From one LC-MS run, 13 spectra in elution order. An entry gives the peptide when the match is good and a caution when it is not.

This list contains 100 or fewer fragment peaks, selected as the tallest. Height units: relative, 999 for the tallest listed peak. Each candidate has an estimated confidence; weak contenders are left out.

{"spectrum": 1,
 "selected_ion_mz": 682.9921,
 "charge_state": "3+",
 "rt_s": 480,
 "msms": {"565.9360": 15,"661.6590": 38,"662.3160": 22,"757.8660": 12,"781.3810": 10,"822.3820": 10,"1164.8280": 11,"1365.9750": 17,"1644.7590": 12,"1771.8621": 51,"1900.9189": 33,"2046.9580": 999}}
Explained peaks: -
Match: unidentified

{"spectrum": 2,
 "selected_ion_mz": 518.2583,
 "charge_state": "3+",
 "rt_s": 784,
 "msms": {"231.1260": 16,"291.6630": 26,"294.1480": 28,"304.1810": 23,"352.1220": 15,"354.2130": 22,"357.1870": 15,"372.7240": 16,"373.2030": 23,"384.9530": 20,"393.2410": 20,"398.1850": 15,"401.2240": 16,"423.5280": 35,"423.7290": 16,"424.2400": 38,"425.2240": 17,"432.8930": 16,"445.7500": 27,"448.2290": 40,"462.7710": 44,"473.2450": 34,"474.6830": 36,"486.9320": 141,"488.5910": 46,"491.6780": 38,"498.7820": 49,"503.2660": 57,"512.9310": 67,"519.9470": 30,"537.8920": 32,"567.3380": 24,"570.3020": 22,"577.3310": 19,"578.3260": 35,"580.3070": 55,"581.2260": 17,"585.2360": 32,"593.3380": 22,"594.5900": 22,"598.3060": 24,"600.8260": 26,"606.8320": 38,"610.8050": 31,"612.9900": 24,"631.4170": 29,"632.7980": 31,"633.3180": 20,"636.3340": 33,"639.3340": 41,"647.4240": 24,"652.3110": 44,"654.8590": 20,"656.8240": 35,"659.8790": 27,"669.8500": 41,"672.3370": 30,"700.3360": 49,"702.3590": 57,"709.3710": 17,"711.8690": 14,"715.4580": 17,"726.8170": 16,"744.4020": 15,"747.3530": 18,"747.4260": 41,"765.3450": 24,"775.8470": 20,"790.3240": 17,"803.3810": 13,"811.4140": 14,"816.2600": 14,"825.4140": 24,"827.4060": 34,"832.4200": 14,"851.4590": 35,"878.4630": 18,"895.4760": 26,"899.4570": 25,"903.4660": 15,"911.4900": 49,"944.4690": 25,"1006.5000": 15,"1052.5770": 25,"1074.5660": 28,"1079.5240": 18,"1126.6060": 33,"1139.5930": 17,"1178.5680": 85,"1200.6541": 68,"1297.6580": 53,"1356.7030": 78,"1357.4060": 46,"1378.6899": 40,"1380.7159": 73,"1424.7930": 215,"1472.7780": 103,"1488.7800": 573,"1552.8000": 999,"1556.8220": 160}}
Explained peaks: -
Match: unassigned

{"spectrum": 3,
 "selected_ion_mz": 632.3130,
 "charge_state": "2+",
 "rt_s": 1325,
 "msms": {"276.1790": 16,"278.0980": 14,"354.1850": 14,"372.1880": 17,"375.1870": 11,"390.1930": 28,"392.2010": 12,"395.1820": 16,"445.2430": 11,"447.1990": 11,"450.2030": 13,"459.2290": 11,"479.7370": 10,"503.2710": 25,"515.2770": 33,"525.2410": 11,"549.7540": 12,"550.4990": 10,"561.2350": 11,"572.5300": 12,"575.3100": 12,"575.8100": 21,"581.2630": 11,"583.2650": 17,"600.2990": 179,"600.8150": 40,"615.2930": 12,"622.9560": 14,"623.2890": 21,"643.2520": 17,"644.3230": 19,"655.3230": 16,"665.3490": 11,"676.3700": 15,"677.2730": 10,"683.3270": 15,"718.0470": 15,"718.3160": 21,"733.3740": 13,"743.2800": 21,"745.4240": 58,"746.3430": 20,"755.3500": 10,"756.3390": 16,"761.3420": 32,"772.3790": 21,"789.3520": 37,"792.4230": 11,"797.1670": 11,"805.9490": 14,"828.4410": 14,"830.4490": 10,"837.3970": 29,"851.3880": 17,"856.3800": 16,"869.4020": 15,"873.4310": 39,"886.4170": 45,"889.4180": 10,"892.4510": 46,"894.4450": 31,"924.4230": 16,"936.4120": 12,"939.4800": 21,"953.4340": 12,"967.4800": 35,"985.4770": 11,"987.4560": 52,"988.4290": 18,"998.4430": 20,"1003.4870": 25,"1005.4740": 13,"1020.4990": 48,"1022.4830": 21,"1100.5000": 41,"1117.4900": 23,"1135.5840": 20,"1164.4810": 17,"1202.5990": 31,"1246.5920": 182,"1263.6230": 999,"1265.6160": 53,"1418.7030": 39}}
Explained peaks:
390.1930	y_3 +ENK
892.4510	y_7
1020.4990	y_8 +Q
372.1880	b_3 +DKQ
761.3420	b_6 +M[+15.9949]EL
1003.4870	b_8 +LE
828.4410	y_7-CH4SO
939.4800	b_8-CH4SO
985.4770	b_8-H2O
1100.5000	b_9-NH3
1263.6230	parent
Match: DKQM[+15.9949]ELLENK
Probability: 0.60
Other contenders: other, probability 0.40

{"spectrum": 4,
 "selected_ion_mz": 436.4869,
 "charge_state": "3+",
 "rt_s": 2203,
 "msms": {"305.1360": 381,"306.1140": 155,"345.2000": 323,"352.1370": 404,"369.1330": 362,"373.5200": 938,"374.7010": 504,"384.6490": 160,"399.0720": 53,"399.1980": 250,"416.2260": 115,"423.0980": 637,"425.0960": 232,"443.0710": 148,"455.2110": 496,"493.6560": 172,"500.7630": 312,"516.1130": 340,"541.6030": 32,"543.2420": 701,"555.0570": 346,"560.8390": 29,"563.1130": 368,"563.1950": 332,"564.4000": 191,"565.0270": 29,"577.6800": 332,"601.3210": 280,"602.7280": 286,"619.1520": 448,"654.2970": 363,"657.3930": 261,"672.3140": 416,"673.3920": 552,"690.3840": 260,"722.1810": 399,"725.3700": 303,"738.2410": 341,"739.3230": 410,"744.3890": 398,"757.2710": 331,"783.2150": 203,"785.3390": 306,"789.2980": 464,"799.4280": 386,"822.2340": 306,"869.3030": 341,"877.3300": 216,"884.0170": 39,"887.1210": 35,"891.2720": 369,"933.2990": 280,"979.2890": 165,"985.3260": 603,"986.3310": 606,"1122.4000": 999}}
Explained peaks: -
Match: no confident match

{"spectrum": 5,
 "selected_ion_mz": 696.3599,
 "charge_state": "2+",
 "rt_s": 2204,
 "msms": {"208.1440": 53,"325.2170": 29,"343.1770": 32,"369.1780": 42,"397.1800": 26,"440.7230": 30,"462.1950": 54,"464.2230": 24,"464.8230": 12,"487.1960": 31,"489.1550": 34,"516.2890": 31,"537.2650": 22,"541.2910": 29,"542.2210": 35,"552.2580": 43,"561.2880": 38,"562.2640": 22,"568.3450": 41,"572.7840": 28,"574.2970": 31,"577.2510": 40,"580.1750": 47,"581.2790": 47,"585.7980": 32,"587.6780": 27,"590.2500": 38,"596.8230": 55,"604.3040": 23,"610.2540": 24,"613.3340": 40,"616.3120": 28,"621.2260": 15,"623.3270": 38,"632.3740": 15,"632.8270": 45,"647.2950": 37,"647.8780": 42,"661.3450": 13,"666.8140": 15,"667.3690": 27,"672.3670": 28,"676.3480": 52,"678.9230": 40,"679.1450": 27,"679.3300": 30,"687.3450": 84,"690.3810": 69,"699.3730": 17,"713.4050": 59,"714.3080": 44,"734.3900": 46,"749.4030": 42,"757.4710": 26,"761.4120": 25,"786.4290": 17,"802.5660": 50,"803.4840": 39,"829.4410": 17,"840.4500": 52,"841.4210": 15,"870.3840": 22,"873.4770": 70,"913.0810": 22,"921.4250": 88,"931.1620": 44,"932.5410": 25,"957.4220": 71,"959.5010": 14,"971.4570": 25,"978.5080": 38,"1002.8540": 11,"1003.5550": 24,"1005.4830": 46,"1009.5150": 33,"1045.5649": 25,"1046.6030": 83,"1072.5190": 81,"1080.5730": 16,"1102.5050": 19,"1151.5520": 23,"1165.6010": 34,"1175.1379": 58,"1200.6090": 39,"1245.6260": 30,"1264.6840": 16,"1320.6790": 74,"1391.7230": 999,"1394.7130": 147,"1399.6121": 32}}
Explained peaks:
561.2880	y_5
1045.5649	y_9
596.8230	y_10++ +F
1320.6790	y_12 +GA
462.1950	b_5
590.2500	b_6 +Q
959.5010	b_9 +LKQ
537.2650	b_10++ +N
572.7840	b_11++ +A
1245.6260	b_12 +T
623.3270	b_12++
672.3670	y_6-NH3
687.3450	parent-H2O++
1391.7230	parent
Match: AGAFDQLKQNATK
Probability: 0.80
Other contenders: other, probability 0.20

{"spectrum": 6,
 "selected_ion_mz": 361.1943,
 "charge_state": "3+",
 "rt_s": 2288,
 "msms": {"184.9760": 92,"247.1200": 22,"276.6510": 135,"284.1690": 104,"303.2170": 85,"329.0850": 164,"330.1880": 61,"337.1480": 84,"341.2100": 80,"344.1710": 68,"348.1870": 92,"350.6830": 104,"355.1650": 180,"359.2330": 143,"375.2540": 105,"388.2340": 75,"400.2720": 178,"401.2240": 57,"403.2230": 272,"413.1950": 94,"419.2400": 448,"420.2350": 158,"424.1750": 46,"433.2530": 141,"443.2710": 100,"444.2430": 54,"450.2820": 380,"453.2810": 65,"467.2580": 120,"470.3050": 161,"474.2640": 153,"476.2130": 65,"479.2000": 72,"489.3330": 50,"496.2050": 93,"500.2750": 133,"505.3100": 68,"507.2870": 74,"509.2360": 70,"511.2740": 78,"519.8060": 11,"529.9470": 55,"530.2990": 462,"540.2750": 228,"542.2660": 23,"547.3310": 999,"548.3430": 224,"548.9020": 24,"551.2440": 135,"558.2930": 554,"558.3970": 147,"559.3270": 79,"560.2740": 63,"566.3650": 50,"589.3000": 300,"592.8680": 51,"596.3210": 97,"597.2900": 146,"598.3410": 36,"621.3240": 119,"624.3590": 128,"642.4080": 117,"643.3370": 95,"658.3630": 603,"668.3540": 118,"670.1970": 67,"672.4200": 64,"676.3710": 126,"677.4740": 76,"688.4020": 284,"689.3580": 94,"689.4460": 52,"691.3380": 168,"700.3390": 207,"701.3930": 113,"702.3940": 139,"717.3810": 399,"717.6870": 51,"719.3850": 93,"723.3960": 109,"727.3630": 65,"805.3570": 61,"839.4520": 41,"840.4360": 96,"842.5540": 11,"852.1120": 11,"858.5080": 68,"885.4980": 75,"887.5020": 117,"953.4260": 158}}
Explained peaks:
303.2170	y_2 +RK
450.2820	y_3 +F
547.3310	y_4 +P
676.3710	y_5 +E
839.4520	y_6 +Y
433.2530	y_3-NH3
530.2990	y_4-NH3
658.3630	y_5-H2O
Match: IEYEPFRK
Probability: 0.60
Other contenders: other, probability 0.40

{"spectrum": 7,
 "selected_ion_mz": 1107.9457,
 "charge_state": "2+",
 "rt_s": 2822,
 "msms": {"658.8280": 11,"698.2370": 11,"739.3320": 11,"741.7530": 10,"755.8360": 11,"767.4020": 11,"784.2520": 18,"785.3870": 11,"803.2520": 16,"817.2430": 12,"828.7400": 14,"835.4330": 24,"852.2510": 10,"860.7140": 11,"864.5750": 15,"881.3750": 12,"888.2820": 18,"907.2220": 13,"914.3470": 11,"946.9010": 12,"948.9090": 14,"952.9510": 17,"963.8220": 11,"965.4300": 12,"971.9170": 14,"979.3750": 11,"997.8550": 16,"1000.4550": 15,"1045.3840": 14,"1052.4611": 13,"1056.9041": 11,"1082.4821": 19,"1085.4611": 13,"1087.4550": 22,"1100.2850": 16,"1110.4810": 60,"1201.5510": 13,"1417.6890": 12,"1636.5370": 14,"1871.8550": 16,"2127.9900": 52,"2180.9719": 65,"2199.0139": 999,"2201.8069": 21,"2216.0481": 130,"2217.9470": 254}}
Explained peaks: -
Match: no reliable match

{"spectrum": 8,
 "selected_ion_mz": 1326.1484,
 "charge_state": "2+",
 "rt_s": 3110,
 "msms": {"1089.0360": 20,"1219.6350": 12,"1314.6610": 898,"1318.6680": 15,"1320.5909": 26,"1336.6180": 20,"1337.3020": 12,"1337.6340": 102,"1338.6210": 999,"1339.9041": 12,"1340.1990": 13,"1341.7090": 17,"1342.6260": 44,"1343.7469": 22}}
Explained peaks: -
Match: no peptide assigned

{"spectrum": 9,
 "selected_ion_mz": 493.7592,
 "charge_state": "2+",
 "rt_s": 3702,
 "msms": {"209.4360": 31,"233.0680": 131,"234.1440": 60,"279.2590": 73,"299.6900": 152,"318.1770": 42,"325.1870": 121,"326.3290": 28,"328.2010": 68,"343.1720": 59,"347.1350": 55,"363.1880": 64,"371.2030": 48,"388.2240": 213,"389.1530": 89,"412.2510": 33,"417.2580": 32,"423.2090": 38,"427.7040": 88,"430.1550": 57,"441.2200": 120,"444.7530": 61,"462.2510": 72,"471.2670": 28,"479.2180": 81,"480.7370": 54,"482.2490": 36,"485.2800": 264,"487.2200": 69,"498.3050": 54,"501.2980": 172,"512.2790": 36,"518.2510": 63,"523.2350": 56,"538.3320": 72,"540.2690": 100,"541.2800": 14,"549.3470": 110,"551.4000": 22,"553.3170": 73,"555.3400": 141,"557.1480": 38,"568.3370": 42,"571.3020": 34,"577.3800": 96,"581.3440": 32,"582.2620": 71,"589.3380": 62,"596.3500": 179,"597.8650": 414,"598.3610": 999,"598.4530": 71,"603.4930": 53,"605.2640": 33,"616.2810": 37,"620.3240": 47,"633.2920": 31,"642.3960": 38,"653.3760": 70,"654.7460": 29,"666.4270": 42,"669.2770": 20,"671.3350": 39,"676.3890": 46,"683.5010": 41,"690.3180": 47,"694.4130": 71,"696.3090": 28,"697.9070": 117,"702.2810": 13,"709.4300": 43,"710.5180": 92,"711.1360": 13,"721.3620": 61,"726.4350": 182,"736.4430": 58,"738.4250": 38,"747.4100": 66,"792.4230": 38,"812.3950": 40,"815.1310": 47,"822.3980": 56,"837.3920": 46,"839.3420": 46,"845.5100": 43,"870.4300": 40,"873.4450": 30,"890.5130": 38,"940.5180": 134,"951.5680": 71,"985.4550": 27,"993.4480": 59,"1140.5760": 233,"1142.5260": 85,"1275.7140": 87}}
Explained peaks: -
Match: unknown

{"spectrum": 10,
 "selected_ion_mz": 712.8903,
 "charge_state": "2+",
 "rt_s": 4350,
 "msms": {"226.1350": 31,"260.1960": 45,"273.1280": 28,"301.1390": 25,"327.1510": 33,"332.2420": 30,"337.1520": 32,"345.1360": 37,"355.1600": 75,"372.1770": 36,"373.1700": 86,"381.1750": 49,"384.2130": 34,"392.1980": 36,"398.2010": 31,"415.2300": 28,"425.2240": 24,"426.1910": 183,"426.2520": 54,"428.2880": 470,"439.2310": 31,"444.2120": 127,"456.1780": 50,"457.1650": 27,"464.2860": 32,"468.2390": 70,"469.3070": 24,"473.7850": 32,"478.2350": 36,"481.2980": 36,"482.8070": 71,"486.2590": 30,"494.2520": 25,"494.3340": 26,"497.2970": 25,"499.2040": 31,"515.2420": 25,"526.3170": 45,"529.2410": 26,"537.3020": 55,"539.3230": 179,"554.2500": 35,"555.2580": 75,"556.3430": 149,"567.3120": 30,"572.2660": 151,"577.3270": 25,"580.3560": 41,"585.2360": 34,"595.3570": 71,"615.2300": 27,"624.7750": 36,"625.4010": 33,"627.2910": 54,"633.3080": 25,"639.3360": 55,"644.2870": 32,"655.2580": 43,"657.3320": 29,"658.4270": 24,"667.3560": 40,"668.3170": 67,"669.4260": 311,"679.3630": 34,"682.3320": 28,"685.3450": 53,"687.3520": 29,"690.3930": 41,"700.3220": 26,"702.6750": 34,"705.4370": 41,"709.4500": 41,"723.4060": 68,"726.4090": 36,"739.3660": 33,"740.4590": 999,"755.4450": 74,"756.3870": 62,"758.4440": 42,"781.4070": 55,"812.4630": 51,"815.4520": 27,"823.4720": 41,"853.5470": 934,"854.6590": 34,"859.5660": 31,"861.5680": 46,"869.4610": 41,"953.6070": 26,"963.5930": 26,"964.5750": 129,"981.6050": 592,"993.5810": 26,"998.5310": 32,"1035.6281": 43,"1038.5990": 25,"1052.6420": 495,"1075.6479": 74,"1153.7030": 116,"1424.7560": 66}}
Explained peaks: -
Match: unidentified
Part of the spectrum fits: GDVTAQIALQPALK, 2+, precursor 712.91. Ions: y_2 260.1960, b_4 373.1700, y_4 428.2880, b_5 444.2120, y_5 556.3430, b_6 572.2660, y_6 669.4260, b_8 756.3870, y_8 853.5470, y_9 981.6050, y_10 1052.6420

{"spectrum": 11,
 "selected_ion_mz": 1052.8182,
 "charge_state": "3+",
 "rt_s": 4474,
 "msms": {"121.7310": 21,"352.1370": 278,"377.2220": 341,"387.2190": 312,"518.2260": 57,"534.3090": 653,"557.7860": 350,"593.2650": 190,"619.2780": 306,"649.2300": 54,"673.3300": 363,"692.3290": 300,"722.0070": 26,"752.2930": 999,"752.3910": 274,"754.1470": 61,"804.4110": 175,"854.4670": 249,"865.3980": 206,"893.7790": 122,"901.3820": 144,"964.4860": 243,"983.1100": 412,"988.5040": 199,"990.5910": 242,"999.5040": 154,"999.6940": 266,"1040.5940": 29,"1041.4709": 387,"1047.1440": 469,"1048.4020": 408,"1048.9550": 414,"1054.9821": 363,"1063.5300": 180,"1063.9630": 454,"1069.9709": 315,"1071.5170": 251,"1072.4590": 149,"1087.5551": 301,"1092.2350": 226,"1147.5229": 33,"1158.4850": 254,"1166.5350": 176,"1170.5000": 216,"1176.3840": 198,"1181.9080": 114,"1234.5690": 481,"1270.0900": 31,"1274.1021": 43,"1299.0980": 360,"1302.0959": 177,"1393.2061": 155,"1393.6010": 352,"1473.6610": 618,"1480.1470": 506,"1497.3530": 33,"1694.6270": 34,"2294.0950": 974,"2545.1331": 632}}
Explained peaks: -
Match: unknown

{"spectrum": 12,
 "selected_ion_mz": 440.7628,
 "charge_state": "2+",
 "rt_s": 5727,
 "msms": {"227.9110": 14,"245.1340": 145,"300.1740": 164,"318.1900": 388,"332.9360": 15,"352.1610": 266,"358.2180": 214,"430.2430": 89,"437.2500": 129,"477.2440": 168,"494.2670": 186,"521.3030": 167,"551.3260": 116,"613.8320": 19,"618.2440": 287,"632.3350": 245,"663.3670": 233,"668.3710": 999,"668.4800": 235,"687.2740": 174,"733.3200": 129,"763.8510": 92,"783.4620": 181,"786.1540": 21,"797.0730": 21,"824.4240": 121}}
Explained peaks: -
Match: none found

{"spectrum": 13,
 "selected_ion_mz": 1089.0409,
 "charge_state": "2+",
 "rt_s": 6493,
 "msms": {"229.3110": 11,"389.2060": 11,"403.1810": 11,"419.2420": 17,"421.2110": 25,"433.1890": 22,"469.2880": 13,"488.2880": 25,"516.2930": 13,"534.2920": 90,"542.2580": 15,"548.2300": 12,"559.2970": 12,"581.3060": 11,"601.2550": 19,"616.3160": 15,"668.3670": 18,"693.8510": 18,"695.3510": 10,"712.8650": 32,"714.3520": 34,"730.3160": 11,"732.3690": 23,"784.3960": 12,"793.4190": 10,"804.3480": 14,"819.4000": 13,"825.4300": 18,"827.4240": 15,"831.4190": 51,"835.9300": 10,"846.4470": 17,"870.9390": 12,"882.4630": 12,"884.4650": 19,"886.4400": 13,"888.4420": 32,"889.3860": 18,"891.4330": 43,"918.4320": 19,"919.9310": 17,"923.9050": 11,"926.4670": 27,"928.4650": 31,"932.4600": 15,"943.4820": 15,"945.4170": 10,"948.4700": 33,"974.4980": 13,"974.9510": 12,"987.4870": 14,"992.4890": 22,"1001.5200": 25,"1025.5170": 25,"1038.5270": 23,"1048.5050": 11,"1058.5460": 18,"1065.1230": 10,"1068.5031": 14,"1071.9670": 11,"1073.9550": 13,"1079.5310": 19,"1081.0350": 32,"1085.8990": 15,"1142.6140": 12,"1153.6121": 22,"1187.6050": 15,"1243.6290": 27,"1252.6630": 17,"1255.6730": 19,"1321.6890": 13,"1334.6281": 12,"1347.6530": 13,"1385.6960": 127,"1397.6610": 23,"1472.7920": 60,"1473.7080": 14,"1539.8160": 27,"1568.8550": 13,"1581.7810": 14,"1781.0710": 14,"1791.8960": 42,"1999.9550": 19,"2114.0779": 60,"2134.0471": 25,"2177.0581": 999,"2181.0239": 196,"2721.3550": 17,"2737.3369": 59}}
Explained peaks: -
Match: none found

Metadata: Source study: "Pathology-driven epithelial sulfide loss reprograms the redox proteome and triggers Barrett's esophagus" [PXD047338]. The sample was obtained from Homo sapiens. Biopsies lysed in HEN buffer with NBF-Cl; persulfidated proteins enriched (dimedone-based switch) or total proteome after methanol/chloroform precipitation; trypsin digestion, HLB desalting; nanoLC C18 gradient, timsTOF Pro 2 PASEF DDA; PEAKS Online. Experimental condition: material: esophageal biopsy. The sample was digested using trypsin. What were the spectra measured on? timsTOF Pro 2.